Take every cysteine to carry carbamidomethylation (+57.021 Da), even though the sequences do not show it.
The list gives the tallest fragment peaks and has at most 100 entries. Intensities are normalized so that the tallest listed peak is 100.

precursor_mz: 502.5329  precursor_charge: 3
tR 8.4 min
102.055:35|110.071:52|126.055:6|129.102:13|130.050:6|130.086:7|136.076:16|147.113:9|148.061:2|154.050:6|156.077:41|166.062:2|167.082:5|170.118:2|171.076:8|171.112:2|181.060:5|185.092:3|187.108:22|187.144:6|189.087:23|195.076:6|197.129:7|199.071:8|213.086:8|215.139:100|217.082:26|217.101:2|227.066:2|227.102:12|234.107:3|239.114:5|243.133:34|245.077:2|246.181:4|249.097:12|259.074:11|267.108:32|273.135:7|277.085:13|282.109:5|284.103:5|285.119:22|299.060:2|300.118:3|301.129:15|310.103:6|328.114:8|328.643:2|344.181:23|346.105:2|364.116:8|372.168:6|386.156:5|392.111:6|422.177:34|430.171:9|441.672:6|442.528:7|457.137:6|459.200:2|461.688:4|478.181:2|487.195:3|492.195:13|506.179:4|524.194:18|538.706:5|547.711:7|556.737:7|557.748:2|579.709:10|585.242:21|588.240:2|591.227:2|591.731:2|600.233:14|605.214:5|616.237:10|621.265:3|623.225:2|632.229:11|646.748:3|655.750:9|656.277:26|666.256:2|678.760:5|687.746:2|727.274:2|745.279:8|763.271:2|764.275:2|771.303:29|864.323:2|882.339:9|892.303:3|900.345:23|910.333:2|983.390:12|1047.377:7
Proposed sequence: LESEM[+15.9949]EDAYHEH
Estimated probability: 99%
Modifications: oxidation on M5; Theoretical neutral mass: 1504.5776 Da; Precursor error: -0.5 ppm; Backbone bonds with an ion: 9 of 11; Organism: Homo sapiens; Observed mass: 1504.577 Da; Order taken from the database: L1-E2, S3-E4
Fragment annotation: E immonium = 102.055 | H immonium = 110.071 | Y immonium = 136.076 | y1 = 156.077 | internal ES-CO = 189.087 | internal ES-H2O = 199.071 | a2 = 215.139 | internal ES = 217.082 | internal ED-H2O = 227.066 | b2 = 243.133 | internal ED = 245.077 | internal EM[+15.9949]-H2O = 259.074 | y2-H2O = 267.108 | internal YH-CO = 273.135 | internal EM[+15.9949] = 277.085 | y2 = 285.119 | internal YH = 301.129 | y5²⁺ = 328.643 | internal SEM[+15.9949]-H2O = 346.105 | internal SEM[+15.9949] = 364.116 | internal AYH = 372.168 | y6²⁺ = 386.156 | internal M[+15.9949]ED = 392.111 | y3 = 422.177 | internal YHE = 430.171 | y7-H2O²⁺ = 441.672 | internal DAYH = 487.195 | y8-CH4SO²⁺ = 492.195 | y8²⁺ = 524.194 | y9-H2O²⁺ = 579.709 | y4 = 585.242 | y10-CH4SO²⁺ = 600.233 | y10-H2O²⁺ = 623.225 | y10²⁺ = 632.229 | y5 = 656.277 | y11-H2O²⁺ = 687.746 | y6 = 771.303 | y7-H2O = 882.339 | y7 = 900.345 | y8-CH4SO = 983.390 | y8 = 1047.377

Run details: Source species: Homo sapiens. The sample: method: Q Exactive, LC-MS/MS. Fragmentation method: HCD.